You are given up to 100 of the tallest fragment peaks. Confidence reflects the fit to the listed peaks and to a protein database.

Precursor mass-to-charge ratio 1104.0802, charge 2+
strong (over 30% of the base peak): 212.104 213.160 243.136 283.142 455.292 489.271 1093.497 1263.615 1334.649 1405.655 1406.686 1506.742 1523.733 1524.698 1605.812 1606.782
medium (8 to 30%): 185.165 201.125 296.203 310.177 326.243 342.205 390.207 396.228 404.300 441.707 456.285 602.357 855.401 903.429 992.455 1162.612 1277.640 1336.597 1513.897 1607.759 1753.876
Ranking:
  VLLEFVTAAGITHGMDELYK, confident, 99%
Calculated mass: 2206.1344 Da | Intensity explained: 53% | Bond coverage: 12 of 19 | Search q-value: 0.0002 | Precursor neutral mass: 2206.146 Da
Labelled peaks: a2+ = 185.17, internal VT = 201.13, b2+ = 213.16, internal LE = 243.14, y2+ = 310.18, b3+ = 326.24, internal LEF = 390.21, b4+ = 455.29, internal LEFV = 489.27, b5+ = 602.36, y7+ = 855.40, y8+ = 992.46, y9+ = 1093.50, y11+ = 1263.62, y12+ = 1334.65, y13+ = 1405.66, y14+ = 1506.74, y15+ = 1605.81

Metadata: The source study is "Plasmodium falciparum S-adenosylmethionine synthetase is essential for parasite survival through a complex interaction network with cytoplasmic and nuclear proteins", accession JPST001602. Conditions of this sample: organism: Plasmodium falciparum; strain: NF54; extract: streptavidin pull-down of biotinylated proteins; method: nanoLC-MS/MS Orbitrap Exploris 480 DDA positive mode. The digestion used trypsin. Precursor fragmentation: HCD.